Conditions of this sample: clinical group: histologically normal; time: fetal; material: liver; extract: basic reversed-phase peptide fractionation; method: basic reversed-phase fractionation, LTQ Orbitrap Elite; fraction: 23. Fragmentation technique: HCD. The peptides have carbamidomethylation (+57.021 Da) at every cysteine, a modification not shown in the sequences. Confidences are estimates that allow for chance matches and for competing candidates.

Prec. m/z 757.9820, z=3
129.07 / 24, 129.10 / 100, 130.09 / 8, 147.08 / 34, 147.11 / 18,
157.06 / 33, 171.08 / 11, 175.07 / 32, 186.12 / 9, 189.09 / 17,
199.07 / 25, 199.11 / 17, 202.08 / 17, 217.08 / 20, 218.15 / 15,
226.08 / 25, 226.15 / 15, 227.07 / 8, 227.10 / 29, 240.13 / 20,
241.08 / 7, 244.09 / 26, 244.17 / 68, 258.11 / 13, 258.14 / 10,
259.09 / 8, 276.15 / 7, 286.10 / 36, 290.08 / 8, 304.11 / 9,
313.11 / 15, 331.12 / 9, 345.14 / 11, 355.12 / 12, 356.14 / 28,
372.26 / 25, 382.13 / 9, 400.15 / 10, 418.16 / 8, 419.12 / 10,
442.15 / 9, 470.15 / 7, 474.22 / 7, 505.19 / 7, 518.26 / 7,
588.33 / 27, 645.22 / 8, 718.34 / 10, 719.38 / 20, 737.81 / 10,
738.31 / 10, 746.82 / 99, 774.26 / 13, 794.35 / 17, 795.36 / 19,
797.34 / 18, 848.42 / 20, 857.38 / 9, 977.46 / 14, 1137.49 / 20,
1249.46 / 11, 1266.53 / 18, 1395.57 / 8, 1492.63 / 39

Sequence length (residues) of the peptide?
20 residues long.

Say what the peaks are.
147.11 y1 +K
244.17 y2 +P
372.26 y3 +K
588.33 y5 +SE
719.38 y6 +M
848.42 y7 +E
977.46 y8 +E
1137.49 y9 +C
1266.53 y10 +E
1395.57 y11 +E
1492.63 y12 +P
746.82 y12(2+)
797.34 y13(2+) +T
175.07 b2 +SS
304.11 b3 +E
418.16 b4 +N
505.19 b5 +S
129.10 y1-H2O
130.09 y1-NH3
226.15 y2-H2O
737.81 y12-H2O(2+)
157.06 b2-H2O
286.10 b3-H2O
400.15 b4-H2O
147.08 a2
171.08 internal-ST-H2O
189.09 internal-ST
199.07 internal-SE-H2O
199.11 internal-TP
202.08 internal-NS
217.08 internal-SE
226.08 internal-EN-H2O
227.10 internal-PE
240.13 internal-EK-H2O
241.08 internal-EE-H2O
244.09 internal-EN
258.14 internal-EK
259.09 internal-EE
290.08 internal-EC
313.11 internal-SEN-H2O
331.12 internal-SEN
356.14 internal-PEE
419.12 internal-EEC
645.22 internal-PEECE
774.26 internal-PEECEE
738.31 y12-H2O(2+)+i

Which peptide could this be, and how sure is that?
SSENSSSTPEECEEMSEKPK
How sure: confident

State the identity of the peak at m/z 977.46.
The ion y8 accounts for m/z 977.46: the last 8 residues (EEMSEKPK), charge 1+.

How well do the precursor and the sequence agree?
A theoretical m/z of 757.9791 puts the error at +3.8 ppm.

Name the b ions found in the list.
b2, b3, b4 and b5.